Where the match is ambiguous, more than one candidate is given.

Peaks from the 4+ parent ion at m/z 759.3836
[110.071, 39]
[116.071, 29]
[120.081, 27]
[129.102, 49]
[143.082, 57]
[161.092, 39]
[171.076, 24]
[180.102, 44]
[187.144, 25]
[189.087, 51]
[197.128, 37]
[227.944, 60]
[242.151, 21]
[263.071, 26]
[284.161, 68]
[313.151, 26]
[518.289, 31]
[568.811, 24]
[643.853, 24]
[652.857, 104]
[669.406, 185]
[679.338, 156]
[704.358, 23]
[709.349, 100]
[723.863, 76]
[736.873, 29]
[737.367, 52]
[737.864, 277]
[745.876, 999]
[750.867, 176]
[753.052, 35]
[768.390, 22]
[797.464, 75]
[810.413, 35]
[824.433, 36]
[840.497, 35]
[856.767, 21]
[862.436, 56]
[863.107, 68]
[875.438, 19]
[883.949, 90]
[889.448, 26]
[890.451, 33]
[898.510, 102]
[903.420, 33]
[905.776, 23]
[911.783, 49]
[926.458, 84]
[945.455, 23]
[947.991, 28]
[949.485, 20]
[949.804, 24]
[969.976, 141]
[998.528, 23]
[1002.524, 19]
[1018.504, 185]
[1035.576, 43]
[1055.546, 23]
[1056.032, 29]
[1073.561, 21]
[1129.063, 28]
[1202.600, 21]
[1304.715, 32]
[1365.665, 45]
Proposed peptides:
1. STLM(+15.99)DTLFNTKFEGEPATHTQPGVQLR	99%
Elemental formula: C132H208N36O44S
Theoretical neutral mass: 3033.4866 Da
Error: +6.2 ppm
Share of listed intensity explained: 54%
Bond coverage: 16 of 26
Fragment annotation: 669.406 [y6]; 797.464 [y7]; 898.510 [y8]; 1035.576 [y9]; 518.289 [y9++]; 568.811 [y10++]; 1304.715 [y12]; 652.857 [y12++]; 745.876 [y14++]; 810.413 [y15++]; 883.949 [y16++]; 947.991 [y17++]; 998.528 [y18++]; 1055.546 [y19++]; 1129.063 [y20++]; 753.052 [y20+++]; 824.433 [y22+++]; 911.783 [y24+++]; 949.485 [y25+++]; 189.087 [b2]; 643.853 [y12-H2O++]; 736.873 [y14-H2O++]; 737.367 [y14-NH3++]; 875.438 [y16-NH3++]; 171.076 [b2-H2O]; 284.161 [b3-H2O]; 1365.665 [b25-NH3++]; 161.092 [a2]; 263.071 [internal-M(+15.99)D]; 110.071 [H immonium]; 120.081 [F immonium]
Probably co-isolated: AAVPSGASTGIYEALELRDNDK/3 at m/z 759.72, with 143.082 [b2]; 242.151 [b3]; 1002.524 [y8]; 1073.561 [y9]; 1202.600 [y10]

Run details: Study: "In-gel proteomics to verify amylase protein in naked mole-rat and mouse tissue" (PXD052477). Species listed for the study: Mus musculus and Heterocephalus glaber. Sample conditions: extract: in-gel tryptic digest. Proteolytic enzyme: trypsin. The instrument was Orbitrap Exploris 480, and the fragmentation method was HCD.